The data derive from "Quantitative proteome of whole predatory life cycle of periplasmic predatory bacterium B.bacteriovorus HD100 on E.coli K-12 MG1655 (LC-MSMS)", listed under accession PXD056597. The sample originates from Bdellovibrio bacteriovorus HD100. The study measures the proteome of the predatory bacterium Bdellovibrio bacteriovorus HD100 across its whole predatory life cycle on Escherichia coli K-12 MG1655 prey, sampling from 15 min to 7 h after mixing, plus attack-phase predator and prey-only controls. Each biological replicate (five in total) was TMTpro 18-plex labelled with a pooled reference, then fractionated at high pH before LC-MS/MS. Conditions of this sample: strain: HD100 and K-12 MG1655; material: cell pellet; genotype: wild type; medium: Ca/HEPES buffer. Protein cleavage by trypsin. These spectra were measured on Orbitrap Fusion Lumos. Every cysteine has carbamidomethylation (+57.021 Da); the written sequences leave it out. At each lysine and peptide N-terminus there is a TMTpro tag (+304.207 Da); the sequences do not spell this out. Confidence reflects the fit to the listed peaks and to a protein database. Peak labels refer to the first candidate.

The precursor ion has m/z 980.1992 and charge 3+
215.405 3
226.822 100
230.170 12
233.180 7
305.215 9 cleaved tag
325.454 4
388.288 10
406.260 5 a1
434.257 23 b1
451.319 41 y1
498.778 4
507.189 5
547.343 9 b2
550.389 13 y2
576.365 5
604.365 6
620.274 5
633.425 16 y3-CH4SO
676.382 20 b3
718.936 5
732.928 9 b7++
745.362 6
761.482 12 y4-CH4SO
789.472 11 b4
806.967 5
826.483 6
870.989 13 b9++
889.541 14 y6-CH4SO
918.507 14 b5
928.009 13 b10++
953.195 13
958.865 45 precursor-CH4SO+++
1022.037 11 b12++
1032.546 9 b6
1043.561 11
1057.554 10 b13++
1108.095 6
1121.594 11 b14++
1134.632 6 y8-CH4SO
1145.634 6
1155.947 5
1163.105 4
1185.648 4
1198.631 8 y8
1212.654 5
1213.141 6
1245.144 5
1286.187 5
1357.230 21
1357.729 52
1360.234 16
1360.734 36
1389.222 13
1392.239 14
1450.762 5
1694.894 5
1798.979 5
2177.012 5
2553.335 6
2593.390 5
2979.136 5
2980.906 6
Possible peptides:
#1 EIELENKFENMGAQM[Oxidation]VK	near certain
Mods: oxidation on M15
Monoisotopic mass: 2937.5762 Da
Share of listed intensity explained: 42%
Bonds covered: 14 of 16
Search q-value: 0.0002
Neutral mass: 2937.576 Da
Order taken from the database: F8-E9, M11-G12